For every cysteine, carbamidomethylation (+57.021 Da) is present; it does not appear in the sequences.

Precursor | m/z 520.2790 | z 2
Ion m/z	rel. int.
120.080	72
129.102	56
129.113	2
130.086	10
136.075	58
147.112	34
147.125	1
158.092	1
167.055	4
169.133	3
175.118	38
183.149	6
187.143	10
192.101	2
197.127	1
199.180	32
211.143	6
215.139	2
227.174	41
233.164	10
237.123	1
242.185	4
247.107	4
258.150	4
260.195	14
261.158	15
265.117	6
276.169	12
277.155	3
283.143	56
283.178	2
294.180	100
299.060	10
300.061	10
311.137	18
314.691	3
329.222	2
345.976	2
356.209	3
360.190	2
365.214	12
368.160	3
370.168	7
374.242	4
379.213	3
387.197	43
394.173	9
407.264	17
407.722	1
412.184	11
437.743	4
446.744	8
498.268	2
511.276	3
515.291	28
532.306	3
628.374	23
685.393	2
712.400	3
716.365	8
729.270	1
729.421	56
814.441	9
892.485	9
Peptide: FYTLKPDR
Chance of being right: 0.99
PTMs: none | Elemental formula: C49H74N12O13 | Calculated mass: 1038.5498 Da | Precursor error: -6.1 ppm | From protein: NmrA-like family domain-containing protein 1 (Nmral1, Q8K2T1) | Species: Mus musculus | Residues the ladder does not order: P6-D7
Peak annotations: 120.080 -> immonium F; 129.113 -> immonium R; 136.075 -> immonium Y; 158.092 -> y1-NH3; 175.118 -> y1; 187.143 -> int. TL-CO; 197.127 -> int. TL-H2O; 215.139 -> int. TL; 237.123 -> int. YT-CO; 242.185 -> int. LK; 247.107 -> int. YT-H2O; 258.150 -> y4(2+); 265.117 -> int. YT; 283.143 -> a2; 311.137 -> b2; 314.691 -> y5(2+); 356.209 -> y6-H2O(2+); 365.214 -> y6(2+); 370.168 -> y3-NH3; 387.197 -> y3; 394.173 -> b3-H2O; 412.184 -> b3; 437.743 -> y7-H2O(2+); 446.744 -> y7(2+); 498.268 -> y4-NH3; 511.276 -> prec-H2O(2+); 515.291 -> y4; 628.374 -> y5; 712.400 -> y6-NH3; 729.421 -> y6; 892.485 -> y7

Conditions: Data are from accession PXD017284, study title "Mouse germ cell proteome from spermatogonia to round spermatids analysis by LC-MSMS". Sample organism: Mus musculus. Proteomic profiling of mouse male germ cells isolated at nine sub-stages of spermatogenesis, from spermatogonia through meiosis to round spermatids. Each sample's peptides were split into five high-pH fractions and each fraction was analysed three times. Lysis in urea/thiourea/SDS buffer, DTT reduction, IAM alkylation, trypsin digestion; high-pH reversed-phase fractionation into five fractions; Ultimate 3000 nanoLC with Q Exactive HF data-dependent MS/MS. The protease here was trypsin. Data were collected with HCD fragmentation on Q Exactive HF.